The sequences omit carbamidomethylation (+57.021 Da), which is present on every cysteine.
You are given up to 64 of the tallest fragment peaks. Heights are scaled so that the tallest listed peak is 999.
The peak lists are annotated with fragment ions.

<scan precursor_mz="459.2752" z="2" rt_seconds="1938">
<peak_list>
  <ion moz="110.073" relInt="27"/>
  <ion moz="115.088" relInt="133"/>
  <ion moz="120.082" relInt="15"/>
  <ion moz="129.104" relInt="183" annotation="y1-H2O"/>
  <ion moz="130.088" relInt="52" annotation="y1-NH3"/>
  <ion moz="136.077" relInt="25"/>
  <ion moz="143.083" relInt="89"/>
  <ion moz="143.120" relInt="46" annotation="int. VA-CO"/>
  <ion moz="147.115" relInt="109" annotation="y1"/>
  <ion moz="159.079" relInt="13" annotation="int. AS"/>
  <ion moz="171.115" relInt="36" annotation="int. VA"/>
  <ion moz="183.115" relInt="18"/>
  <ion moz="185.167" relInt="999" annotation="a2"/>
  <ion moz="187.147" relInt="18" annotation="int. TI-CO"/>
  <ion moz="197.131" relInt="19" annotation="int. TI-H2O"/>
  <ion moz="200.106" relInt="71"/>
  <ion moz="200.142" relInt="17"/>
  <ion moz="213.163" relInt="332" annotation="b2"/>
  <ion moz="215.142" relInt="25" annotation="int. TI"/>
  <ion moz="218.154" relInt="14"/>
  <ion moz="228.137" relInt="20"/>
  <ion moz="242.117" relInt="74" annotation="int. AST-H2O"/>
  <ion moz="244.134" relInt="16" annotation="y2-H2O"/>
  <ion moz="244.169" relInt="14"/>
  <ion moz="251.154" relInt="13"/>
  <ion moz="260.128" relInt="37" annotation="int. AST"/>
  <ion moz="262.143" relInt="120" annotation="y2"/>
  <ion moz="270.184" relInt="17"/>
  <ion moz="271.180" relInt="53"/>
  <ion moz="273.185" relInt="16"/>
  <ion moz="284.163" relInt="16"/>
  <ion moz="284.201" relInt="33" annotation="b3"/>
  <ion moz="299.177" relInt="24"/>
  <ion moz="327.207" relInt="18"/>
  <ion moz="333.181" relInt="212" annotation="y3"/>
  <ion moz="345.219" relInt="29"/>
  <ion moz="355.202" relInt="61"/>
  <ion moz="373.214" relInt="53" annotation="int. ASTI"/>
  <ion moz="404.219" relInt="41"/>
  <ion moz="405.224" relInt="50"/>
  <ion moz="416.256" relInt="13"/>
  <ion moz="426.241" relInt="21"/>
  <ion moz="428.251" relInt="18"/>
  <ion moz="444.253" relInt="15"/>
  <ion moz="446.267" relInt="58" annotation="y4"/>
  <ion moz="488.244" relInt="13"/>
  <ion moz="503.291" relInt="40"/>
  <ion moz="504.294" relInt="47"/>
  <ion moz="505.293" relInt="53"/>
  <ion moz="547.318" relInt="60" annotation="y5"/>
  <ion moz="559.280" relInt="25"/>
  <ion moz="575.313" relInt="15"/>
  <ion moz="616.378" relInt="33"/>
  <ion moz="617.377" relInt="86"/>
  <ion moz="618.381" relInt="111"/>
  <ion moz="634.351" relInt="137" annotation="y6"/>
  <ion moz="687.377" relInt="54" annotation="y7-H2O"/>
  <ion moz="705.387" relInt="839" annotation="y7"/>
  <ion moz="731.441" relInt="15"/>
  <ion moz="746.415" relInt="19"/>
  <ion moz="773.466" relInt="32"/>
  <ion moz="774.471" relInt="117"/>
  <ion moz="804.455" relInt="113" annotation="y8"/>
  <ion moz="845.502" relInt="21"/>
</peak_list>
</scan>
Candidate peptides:
1) LVASTIADK	99%
Mods: none | Molecular formula: C40H72N10O14 | Precursor mass error: +14.0 ppm | Explained intensity: 71% | Bond coverage: 8 of 8 | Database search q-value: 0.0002 | From protein: Global transcriptional regulator CodY (codY, A0AAW9K762) | Precursor neutral mass: 916.536 Da

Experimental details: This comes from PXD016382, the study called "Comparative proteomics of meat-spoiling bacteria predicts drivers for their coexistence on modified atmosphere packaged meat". Sample conditions: material: bacterial cells; medium: meat simulation medium; time: exponential growth phase. The proteins had been digested by trypsin. Instrument: Q Exactive HF-X; fragmentation: HCD.